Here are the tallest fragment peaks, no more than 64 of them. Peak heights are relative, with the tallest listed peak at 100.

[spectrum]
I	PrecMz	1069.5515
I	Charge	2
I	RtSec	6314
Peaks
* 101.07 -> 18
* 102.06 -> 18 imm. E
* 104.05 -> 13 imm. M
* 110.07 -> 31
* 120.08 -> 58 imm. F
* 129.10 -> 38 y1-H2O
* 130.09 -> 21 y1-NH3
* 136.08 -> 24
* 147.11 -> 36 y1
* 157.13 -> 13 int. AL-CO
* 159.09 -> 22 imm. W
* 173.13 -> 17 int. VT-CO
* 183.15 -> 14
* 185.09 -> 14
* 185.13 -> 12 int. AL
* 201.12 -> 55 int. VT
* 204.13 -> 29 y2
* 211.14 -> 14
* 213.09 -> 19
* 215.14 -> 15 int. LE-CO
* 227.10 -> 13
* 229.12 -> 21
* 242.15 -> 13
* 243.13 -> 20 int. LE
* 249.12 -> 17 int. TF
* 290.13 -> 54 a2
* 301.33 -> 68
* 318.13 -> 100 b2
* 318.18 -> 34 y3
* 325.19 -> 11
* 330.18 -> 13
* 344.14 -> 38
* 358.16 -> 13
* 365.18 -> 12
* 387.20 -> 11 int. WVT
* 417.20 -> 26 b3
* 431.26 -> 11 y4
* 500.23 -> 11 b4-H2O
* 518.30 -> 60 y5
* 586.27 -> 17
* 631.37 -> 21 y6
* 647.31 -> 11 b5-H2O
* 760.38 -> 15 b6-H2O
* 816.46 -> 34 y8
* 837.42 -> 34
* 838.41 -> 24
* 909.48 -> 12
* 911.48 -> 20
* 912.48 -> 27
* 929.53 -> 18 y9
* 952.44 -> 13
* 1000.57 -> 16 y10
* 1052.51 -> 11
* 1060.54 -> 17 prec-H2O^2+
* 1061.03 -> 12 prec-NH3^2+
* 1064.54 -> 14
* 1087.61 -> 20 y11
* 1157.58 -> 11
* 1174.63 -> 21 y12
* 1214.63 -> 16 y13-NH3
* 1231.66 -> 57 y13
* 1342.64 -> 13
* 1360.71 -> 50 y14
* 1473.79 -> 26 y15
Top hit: MWVTFLEGSSALNALSLNGK, probability 99%
Modifications: none
Monoisotopic mass: 2137.0878 Da
Bonds covered: 16 of 19
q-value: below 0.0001

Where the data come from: The sample material stems from Mus musculus. Conditions of this sample: strain: C57BL/10J; extract: SDS lysate, MED FASP LysC and trypsin digest. Peptides were produced with trypsin as the protease. Recorded with HCD fragmentation (instrument: Q Exactive HF).